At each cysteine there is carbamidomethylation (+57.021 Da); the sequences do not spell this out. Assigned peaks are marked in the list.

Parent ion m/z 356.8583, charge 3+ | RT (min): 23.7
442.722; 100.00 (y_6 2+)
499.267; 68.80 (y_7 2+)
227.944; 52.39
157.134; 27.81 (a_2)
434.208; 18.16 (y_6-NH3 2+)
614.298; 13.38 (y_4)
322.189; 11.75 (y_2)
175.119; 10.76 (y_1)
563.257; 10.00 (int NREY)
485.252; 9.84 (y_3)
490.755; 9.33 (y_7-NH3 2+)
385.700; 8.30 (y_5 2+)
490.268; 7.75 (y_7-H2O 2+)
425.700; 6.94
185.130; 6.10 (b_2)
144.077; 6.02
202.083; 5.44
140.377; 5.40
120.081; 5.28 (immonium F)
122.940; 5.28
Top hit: ALNREYFR
Conf.: 99%
Mods: none
Elemental formula: C48H73N15O13
Monoisotopic mass: 1067.5512 Da
Mass error: +1.7 ppm
Explained intensity: 79%
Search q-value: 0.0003
Precursor neutral mass: 1067.553 Da
Residues whose order the peaks leave open: none

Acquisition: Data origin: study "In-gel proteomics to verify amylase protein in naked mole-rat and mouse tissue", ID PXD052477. Organisms in this study: Mus musculus and Heterocephalus glaber. Sample conditions: extract: in-gel tryptic digest. Proteins were proteolysed with trypsin. Fragmentation: HCD; instrument: Orbitrap Exploris 480.